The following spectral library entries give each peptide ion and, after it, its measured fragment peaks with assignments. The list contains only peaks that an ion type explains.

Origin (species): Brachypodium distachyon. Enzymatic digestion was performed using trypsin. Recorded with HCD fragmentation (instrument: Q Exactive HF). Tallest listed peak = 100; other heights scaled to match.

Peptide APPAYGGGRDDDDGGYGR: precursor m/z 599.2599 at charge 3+
136.076 <8>(imm Y)  141.102 <100>(a2)  158.093 <3>(y1-NH3)  169.097 <55>(b2)
175.119 <11>(y1)  195.114 <4>(internal PP)  266.150 <10>(b3)  332.161 <3>(internal PAY)
337.188 <5>(b4)  500.251 <3>(b5)  509.247 <32>(y5)  543.230 <6>(y16(3+))
575.581 <15>(y17(3+))  624.276 <14>(y6)  648.761 <9>(y13(2+))  730.298 <14>(y14(2+))
739.299 <6>(y7)  765.817 <14>(y15(2+))  805.832 <4>(y16-NH3(2+))  814.341 <78>(y16(2+))
854.325 <2>(y8)  951.343 <3>(y9-H2O)
Match probability: 0.99

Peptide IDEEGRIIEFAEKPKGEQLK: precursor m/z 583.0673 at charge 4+
120.081 <31>(imm F)  129.102 <100>(y1-H2O)  130.087 <19>(y1-NH3)  147.113 <34>(y1)
201.123 <36>(a2)  229.118 <38>(b2)  400.236 <9>(y7(2+))  464.285 <13>(y8(2+))
574.316 <13>(y5)  615.019 <10>(y16(3+))  637.857 <14>(y11(2+))  658.034 <12>(y17(3+))
701.047 <31>(y18(3+))  739.391 <65>(y19(3+))  799.468 <62>(y7)  813.411 <8>(b7)
Match probability: 0.99

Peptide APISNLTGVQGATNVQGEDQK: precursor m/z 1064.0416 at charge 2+
129.103 <16>(y1-H2O)  141.103 <32>(a2)  147.113 <16>(y1)  169.097 <61>(b2)
183.149 <24>(internal PI-CO)  202.082 <13>(internal SN)  211.144 <13>(internal PI)  228.134 <10>(internal NL)
257.161 <19>(y2-H2O)  258.144 <44>(y2-NH3)  275.171 <46>(y2)  282.181 <27>(b3)
298.176 <23>(internal PIS)  315.167 <16>(internal ISN)  351.203 <10>(b4-H2O)  369.215 <22>(b4)
386.201 <17>(internal NLTG)  390.198 <33>(y3)  412.218 <26>(internal PISN)  465.245 <22>(b5-H2O)
466.232 <28>(b5-NH3)  483.257 <42>(b5)  519.245 <14>(y4)  525.304 <31>(internal PISNL)
568.344 <36>(a6)  576.263 <100>(y5)  579.314 <20>(b6-NH3)  596.340 <58>(b6)
679.376 <24>(b7-H2O)  680.365 <21>(b7-NH3)  686.304 <12>(y6-H2O)  687.294 <36>(y6-NH3)
704.320 <53>(y6)  737.384 <11>(b8-NH3)  754.410 <13>(b8)  803.389 <27>(y7)
836.453 <18>(b9-NH3)  853.481 <31>(b9)  917.434 <27>(y8)  981.533 <19>(b10)
1018.483 <46>(y9)  1089.520 <18>(y10)  1146.539 <83>(y11)  1256.594 <16>(y12-H2O)
1257.576 <67>(y12-NH3)  1274.597 <56>(y12)  1373.671 <21>(y13)  1430.689 <75>(y14)
1531.736 <72>(y15)  1644.818 <13>(y16)
Match probability: 0.99